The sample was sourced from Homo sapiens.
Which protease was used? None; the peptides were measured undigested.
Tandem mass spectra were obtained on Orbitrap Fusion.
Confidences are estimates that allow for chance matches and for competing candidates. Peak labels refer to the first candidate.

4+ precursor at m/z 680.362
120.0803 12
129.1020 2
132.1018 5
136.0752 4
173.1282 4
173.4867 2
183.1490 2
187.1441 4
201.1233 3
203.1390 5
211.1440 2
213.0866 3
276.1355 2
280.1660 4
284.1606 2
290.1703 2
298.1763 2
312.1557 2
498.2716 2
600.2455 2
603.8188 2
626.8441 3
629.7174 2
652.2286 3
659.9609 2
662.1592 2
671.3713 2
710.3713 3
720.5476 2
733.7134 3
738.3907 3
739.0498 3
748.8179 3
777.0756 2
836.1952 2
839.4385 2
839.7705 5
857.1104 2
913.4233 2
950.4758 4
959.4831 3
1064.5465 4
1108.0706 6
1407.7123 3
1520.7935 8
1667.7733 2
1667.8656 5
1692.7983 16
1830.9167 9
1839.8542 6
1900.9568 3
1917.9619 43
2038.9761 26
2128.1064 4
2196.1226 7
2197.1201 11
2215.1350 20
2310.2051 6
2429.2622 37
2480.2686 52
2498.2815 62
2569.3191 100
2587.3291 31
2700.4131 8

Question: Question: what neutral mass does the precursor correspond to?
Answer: Evaluating 4 × (m/z − 1.00728) gives 2717.419 Da.

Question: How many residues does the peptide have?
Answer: The peptide has 23 residues.

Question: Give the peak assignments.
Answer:
132.1018 y1
203.1390 y2
290.1703 y3
671.3713 y18³⁺
276.1355 b2
1407.7123 b11
1520.7935 b12
1667.8656 b13
1830.9167 b14
1917.9619 b15
959.4831 b15²⁺
2128.1064 b17
1064.5465 b17²⁺
2215.1350 b18
1108.0706 b18²⁺
739.0498 b18³⁺
2429.2622 b20
839.4385 b21³⁺
2587.3291 b22
1900.9568 b15-NH3
950.4758 b15-H2O²⁺
2197.1201 b18-H2O
2310.2051 b19-H2O
2498.2815 b21-H2O
2569.3191 b22-H2O
173.1282 internal IS-CO
183.1490 internal PI-CO
201.1233 internal IS
211.1440 internal PI
280.1660 internal SPI-H2O
298.1763 internal SPI
120.0803 imm. F
136.0752 imm. Y
839.7705 b21³⁺ 13C

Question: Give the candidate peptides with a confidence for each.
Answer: FQQFRKSKENNIFYSPISITSAL
Posterior probability: 99%

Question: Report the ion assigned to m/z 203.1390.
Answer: m/z 203.1390 is labelled y2, which refers to the last 2 residues (AL), charge 1+.